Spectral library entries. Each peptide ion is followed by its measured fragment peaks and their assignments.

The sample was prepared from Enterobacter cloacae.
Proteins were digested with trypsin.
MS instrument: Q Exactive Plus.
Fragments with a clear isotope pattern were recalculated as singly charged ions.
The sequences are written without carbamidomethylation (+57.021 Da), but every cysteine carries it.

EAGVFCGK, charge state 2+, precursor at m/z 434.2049
70.066	18	?
72.082	79	imm V
74.061	11	?
84.045	16	imm E-H2O
84.082	17	imm K-NH3
86.097	54	?
88.040	5	?
91.058	7	?
98.985	19	?
102.056	15	a1
110.072	22	?
112.088	5	?
120.081	33	imm F
123.045	6	?
127.087	6	?
129.103	85	y1-H2O
130.087	6	y1-NH3
136.076	14	?
138.055	26	?
147.113	11	y1
150.056	26	?
152.072	12	?
155.082	30	?
157.098	9	?
157.134	4	?
158.093	9	?
165.102	7	?
168.066	5	?
173.093	29	a2
175.120	49	?
183.077	26	b2-H2O
186.124	4	y2-H2O
201.087	5	b2
202.083	4	?
204.135	28	y2
209.104	5	?
210.951	7	?
217.082	6	?
223.108	7	?
245.077	5	?
249.100	15	?
254.151	7	?
288.202	6	?
301.139	5	?
311.172	31	?
339.166	7	b4-H2O
362.028	5	?
363.025	13	?
364.166	38	y3
370.698	12	?
373.259	5	?
391.194	5	?
416.037	6	?
426.214	8	?
474.283	9	?
502.302	8	?
511.235	100	y4
603.328	16	?
610.302	6	y5
617.326	18	?
623.316	9	?
667.327	34	y6
688.363	15	?
738.358	5	y7
Match confidence: very high

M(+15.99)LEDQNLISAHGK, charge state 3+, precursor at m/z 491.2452
110.072	21	imm H
120.081	5	?
127.087	5	?
129.103	7	y1-H2O
143.118	7	?
147.113	4	y1
169.134	9	?
171.114	4	?
171.150	24	?
173.129	10	internal-IS-CO
175.119	5	?
195.090	5	?
197.129	4	b2-CH4SO
199.144	5	?
201.124	4	internal-IS
204.135	8	y2
212.103	5	?
226.083	5	?
233.132	23	a2
237.123	4	?
244.093	5	internal-DQ
261.127	13	b2
278.125	7	internal-SAH-H2O
296.135	15	internal-SAH
303.179	4	?
306.677	4	y6 2+
323.184	5	y3-H2O
341.194	30	y3
353.159	6	internal-SAHG
377.193	5	?
381.225	6	?
390.170	14	b3
409.222	8	internal-ISAH
412.231	10	y4
420.994	4	?
450.249	11	?
466.242	6	?
481.252	5	y5-H2O
499.263	100	y5
505.196	12	b4
522.222	9	?
569.256	8	b5-CH4SO
594.341	6	y6-H2O
597.312	6	?
612.347	77	y6
633.256	15	b5
666.273	5	?
683.299	15	b6-CH4SO
708.346	6	?
709.350	9	?
725.436	8	y7
730.274	7	b6-NH3
747.299	26	b6
779.358	4	?
782.371	7	?
791.390	4	?
792.389	7	?
796.392	5	?
839.477	5	y8
860.383	7	b7
919.450	4	?
1122.588	6	?
1130.551	5	?
1148.570	11	?
Match confidence: very high

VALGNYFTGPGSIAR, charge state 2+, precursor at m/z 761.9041
110.072	14	?
120.081	22	imm F
127.087	19	?
129.103	51	?
130.087	10	?
133.043	6	?
136.076	27	imm Y
143.118	14	a2
147.113	25	?
157.134	12	internal-AL-CO
159.092	7	?
171.113	32	b2
173.129	6	internal-SI-CO
175.120	26	y1
185.129	10	internal-AL
187.144	12	?
197.129	9	?
199.181	11	?
201.123	10	internal-SI
211.144	12	?
215.140	6	?
240.135	6	?
242.151	9	internal-ALG
246.157	8	y2
248.161	14	?
285.156	9	internal-LGN
410.241	6	?
438.235	21	b5-NH3
469.773	8	?
571.383	30	?
573.302	6	?
584.343	6	?
600.348	22	y6
655.374	7	?
657.369	57	y7
726.415	11	?
758.417	86	y8
797.443	8	?
884.558	16	?
887.449	11	?
895.492	8	?
896.464	10	?
905.487	100	y9
907.484	7	?
912.479	39	?
918.456	6	?
938.543	10	?
939.524	6	?
959.476	12	?
971.597	35	?
1025.543	11	?
1035.598	43	?
1036.574	9	?
1068.549	44	y10
1072.551	7	?
1084.681	8	?
1085.666	6	?
1108.597	16	?
1155.696	10	?
1182.595	23	y11
1196.636	11	?
1239.614	57	y12
1352.684	10	?
1903.979	11	?
Match confidence: very high

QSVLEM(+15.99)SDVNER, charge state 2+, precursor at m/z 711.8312
101.072	9	a1
110.072	6	?
126.055	6	?
136.076	8	?
138.055	8	?
171.077	8	?
175.119	26	y1
185.165	5	?
188.104	9	a2
198.088	21	b2-H2O
199.072	6	b2-NH3
216.098	27	b2
235.083	6	?
243.134	13	internal-LE
252.135	5	?
279.146	7	?
280.128	8	?
297.156	35	b3-H2O
298.136	9	?
304.162	11	y2
315.167	28	b3
349.127	5	?
366.150	4	?
383.230	9	?
410.240	8	b4-H2O
411.225	15	b4-NH3
418.206	17	y3
477.185	25	?
517.274	30	y4
530.255	8	?
539.284	6	b5-H2O
540.273	5	b5-NH3
562.272	7	?
573.313	7	?
590.271	19	?
617.295	10	?
632.301	19	y5
702.338	8	?
718.341	14	?
719.334	72	y6
743.380	14	?
802.370	37	y7-CH4SO
807.382	19	?
831.422	24	?
856.453	6	?
866.369	65	y7
913.397	12	?
920.463	7	?
921.452	4	?
931.411	48	y8-CH4SO
944.510	7	?
957.512	6	?
977.394	12	y8-H2O
995.411	60	y8
1021.508	13	?
1044.497	48	y9-CH4SO
1108.495	59	y9
1143.569	10	y10-CH4SO
1207.564	11	y10
1294.580	5	?
1322.630	5	?
1340.645	62	?
1386.630	10	?
1404.647	100	?
Match confidence: very high

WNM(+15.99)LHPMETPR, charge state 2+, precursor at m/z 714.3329
101.072	5	?
110.072	20	imm H
120.081	5	?
127.027	2	?
127.087	5	?
129.103	15	?
130.088	3	?
133.043	3	?
136.077	13	?
141.103	7	?
143.118	14	?
147.113	7	?
150.057	3	?
151.476	3	?
159.092	10	imm W
169.098	7	?
171.114	3	?
175.120	20	y1
187.145	7	?
214.120	3	?
221.129	6	?
225.832	2	?
228.488	2	?
230.116	8	?
242.113	4	?
246.158	4	?
255.147	4	y2-NH3
272.172	7	y2
273.135	4	a2
288.204	4	?
301.130	6	b2
310.178	3	?
362.165	3	?
373.221	9	y3
434.215	5	y7 2+
448.168	9	b3
468.284	3	?
502.540	5	?
532.271	3	?
560.279	10	?
561.581	3	?
585.309	3	?
589.289	9	?
606.320	3	?
617.288	4	?
626.772	3	?
634.310	8	b5-CH4SO
653.287	5	?
673.817	8	?
674.330	7	?
697.323	6	?
698.311	9	b5
705.831	8	?
706.322	7	?
730.357	100	y6
732.355	4	?
822.412	4	?
867.415	29	y7
925.461	6	?
980.493	7	y8
1363.664	35	?
Match confidence: very high

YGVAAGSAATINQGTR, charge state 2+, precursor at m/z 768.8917
110.072	6	?
120.082	2	?
136.076	19	imm Y
141.102	5	?
143.082	3	internal-AA
143.118	2	?
157.099	2	internal-GV
175.119	9	y1
200.104	3	internal-AAG
221.093	23	b2
228.135	12	internal-IN
235.146	3	?
247.108	5	?
275.140	5	?
287.135	2	internal-QGT
292.130	3	?
292.168	2	a3
299.171	6	internal-GVAA
305.137	2	?
313.154	2	?
320.161	23	b3
322.187	6	?
340.163	2	?
346.176	9	?
360.200	3	?
363.165	6	?
363.206	4	?
391.198	8	b4
411.200	2	?
417.212	5	?
434.242	6	?
444.232	2	?
459.120	2	?
467.223	3	?
483.251	3	?
560.278	10	?
575.292	17	y5
588.278	5	b7-H2O
659.339	6	?
664.385	5	?
677.322	2	b8
688.376	6	y6
789.421	22	y7
860.458	36	y8
907.455	5	?
931.502	23	y9
932.491	11	?
1018.521	32	y10
1022.483	7	?
1057.510	7	?
1075.550	100	y11
1093.537	3	?
1146.588	66	y12
1177.506	3	?
1217.627	23	y13
1218.614	12	?
1219.574	4	?
1305.581	4	?
1536.696	46	?
1585.621	3	?
Match confidence: very high